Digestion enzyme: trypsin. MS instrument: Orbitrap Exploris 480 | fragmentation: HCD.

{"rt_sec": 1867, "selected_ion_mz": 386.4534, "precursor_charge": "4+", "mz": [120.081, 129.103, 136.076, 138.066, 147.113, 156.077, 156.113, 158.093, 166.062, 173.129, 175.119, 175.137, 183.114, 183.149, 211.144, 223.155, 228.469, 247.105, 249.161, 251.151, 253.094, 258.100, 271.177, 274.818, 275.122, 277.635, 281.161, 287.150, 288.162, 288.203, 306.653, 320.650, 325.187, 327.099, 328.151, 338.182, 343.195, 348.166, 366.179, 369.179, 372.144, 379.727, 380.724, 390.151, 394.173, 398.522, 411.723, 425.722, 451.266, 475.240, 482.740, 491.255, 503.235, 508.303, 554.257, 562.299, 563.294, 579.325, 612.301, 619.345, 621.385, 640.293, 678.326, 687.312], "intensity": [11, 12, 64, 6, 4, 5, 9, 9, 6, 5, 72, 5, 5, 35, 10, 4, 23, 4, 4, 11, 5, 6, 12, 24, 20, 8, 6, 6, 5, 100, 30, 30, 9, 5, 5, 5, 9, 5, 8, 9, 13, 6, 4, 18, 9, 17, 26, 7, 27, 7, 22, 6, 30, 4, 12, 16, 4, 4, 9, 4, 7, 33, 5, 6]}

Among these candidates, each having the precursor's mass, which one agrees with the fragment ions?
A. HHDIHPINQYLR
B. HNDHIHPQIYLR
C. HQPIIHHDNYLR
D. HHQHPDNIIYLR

HHDIHPINQYLR, option A. Matches (b and y ions) = 13 for A, 3 for B, 3 for C and 5 for D.

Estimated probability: 99%
Fragment matches:
- y1, 175.119
- y2, 288.203
- y3, 451.266
- y4, 579.325
- b2, 275.122
- b2(2+), 138.066
- b3, 390.151
- b4, 503.235
- b5, 640.293
- b5(2+), 320.650
- b6(2+), 369.179
- b7(2+), 425.722
- b8(2+), 482.740
- y1-NH3, 158.093
- y2-NH3, 271.177
- y4-NH3, 562.299
- b3-H2O, 372.144
- a4, 475.240
- a5, 612.301
- int. PI-CO, 183.149
- int. PI, 211.144
- int. IH-CO, 223.155
- int. IH, 251.151
- int. HD, 253.094
- int. PIN, 325.187
- int. HDI, 366.179
- Y immonium, 136.076